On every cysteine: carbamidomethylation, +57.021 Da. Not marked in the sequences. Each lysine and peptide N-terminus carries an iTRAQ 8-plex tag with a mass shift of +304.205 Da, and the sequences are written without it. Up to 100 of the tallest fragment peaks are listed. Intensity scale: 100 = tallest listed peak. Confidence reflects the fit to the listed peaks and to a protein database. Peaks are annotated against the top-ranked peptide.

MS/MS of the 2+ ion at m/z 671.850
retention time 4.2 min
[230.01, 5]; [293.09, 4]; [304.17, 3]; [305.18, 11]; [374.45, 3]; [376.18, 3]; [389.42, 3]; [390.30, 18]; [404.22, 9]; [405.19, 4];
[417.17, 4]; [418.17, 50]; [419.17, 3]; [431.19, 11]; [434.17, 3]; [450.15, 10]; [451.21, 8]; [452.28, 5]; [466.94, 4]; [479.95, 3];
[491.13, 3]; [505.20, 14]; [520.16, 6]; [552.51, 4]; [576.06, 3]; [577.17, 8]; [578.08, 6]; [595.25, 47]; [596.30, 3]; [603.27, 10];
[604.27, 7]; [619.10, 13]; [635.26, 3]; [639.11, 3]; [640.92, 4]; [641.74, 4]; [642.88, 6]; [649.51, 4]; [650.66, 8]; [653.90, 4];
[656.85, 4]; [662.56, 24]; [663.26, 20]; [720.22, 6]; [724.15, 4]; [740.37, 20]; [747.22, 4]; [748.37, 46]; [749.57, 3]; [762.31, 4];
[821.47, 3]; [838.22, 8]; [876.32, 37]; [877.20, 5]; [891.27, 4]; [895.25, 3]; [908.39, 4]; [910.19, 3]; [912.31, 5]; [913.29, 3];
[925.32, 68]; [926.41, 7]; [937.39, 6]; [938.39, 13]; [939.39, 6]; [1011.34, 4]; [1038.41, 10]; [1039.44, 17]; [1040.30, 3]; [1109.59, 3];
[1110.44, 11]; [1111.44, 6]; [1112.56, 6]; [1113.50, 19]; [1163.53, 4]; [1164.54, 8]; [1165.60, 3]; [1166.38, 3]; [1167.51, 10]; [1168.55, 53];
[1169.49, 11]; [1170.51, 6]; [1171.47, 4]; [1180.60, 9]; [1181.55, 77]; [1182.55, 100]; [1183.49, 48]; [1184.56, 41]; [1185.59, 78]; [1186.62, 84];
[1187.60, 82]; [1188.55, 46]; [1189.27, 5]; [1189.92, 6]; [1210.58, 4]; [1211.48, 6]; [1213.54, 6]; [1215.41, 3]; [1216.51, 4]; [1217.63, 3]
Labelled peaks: {"y2+": 304.17, "a1+": 390.30, "b1+": 418.17, "b1+ isotope": 419.17, "y3-NH3+": 450.15, "b2+": 505.20, "y4-H2O+": 577.17, "y4+": 595.25, "y4+ isotope": 596.30, "parent-H2O++": 662.56, "y5+": 724.15, "b4+": 748.37, "b4+ isotope": 749.57, "y6+": 838.22, "b5+": 876.32, "b5+ isotope": 877.20, "y7+": 925.32, "y7+ isotope": 926.41, "b6+": 1039.44, "b6+ isotope": 1040.30, "b7+": 1168.55, "b7+ isotope": 1169.49}
Potential peptides:
1. ISNEQYER - 99%
Modified residues: only the fixed ones | Elemental formula: C50[13C]7H91N16[15N]O20 | Calculated monoisotopic mass: 1341.6831 Da | Intensity explained: 31% | Bond coverage: 7 of 7 | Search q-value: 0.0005 | Organism: Saccharomyces cerevisiae | Stretches of unproven order: none

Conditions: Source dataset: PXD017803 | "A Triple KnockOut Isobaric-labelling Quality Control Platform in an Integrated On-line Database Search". The sample under study is from Saccharomyces cerevisiae. The enzyme used for digestion was trypsin. Fragmentation by CID. MS2 resolution: low (0.5 m/z tolerance).